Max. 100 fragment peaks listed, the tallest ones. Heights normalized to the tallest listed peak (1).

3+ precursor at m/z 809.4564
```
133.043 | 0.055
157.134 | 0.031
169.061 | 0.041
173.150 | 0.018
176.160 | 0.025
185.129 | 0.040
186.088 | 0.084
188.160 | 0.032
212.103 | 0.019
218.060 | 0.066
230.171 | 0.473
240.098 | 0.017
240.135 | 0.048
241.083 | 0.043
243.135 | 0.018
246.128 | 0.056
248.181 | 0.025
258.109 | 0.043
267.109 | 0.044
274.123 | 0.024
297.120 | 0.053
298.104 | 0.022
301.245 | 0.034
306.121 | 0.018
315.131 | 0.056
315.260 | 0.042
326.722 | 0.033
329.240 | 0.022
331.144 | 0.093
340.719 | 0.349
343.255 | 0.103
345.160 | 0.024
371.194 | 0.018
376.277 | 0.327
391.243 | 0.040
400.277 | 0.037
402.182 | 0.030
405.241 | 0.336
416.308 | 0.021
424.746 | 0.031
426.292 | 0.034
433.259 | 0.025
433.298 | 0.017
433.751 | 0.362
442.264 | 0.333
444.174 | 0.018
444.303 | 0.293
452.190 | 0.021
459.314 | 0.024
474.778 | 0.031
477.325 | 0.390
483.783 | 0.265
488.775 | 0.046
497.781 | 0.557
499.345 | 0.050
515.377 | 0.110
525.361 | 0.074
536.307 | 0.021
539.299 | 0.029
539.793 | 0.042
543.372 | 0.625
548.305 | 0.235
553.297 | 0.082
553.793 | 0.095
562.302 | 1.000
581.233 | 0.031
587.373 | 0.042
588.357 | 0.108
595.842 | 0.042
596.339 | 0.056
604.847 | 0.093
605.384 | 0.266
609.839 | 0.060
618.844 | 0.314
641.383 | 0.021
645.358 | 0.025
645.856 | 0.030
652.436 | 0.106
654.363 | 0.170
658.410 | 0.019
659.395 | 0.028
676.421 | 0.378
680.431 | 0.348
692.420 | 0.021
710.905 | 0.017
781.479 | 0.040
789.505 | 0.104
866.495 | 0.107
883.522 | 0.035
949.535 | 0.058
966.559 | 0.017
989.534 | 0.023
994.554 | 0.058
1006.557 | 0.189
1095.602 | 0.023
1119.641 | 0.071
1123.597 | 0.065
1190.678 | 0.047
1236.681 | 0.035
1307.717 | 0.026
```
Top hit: (tmt)-LTVHEGQELALGC(cam)LAQTK(tmt)
Probability correct: 99%
Elemental formula: C100[13C]8H182N26[15N]2O32S | Calculated mass: 2425.3405 Da | Precursor error: +2.8 ppm | Cleavages seen: 17 of 17 | Source protein: Immunoglobulin superfamily member 8 (Igsf8, Q8R366) | Position in protein: 172-189 | Stretches of unproven order: none
Ion assignments: 562.302 is b8++; 543.372 is b3; 497.781 is b7++; 230.171 is tag ion; 477.325 is y2; 676.421 is y4; 433.751 is b6++; 340.719 is b4++; 680.431 is b4; 405.241 is b5++; 376.277 is y1; 618.844 is b9++; 444.303 is b2; 605.384 is y3; 1006.557 is y7; 654.363 is b10++; 515.377 is a3; 588.357 is y3-NH3; 866.495 is b6; 652.436 is a4; 789.505 is y5; 343.255 is b1; 553.793 is b8-NH3++; 331.144 is int(LGC(cam)); 186.088 is int(GQ); 553.297 is b8-H2O++; 525.361 is b3-H2O; 1119.641 is y8; 218.060 is int(GC(cam)); 1123.597 is b8; 609.839 is b9-H2O++; 994.554 is b7; 949.535 is y6; 596.339 is y9++ M+1; 315.131 is int(EGQ); 246.128 is int(C(cam)L-CO); 133.043 is imm(C(cam)); 297.120 is int(EGQ-H2O); 1190.678 is y9; 488.775 is b7-H2O++; 267.109 is int(HE); 258.109 is int(QE); 595.842 is y9++; 315.260 is a1; 587.373 is y3-H2O; 185.129 is int(LA); 1236.681 is b9; 426.292 is b2-H2O; 424.746 is b6-H2O++; 157.134 is int(LA-CO); 645.856 is b10-NH3++; 402.182 is int(ALGC(cam)); 659.395 is y4-NH3; 1307.717 is b10; 645.358 is b10-H2O++; 459.314 is y2-H2O; 274.123 is int(C(cam)L); 345.160 is int(C(cam)LA); 989.534 is y7-NH3; 1095.602 is a8; 416.308 is a2; 452.190 is int(HEGQ); 658.410 is y4-H2O; 371.194 is int(QEL); 444.174 is int(EGQE); 243.135 is int(EL); 240.098 is int(QE-H2O); 966.559 is a7; 710.905 is b11++

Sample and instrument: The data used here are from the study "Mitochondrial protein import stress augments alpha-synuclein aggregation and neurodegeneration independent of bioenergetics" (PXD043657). The sample was prepared from Mus musculus. Sample conditions: material: spinal cord, Triton X-100 insoluble fraction; extract: 0.5% Triton X-100 insoluble fraction. Cleaved with trypsin. Instrument = Orbitrap Fusion Lumos.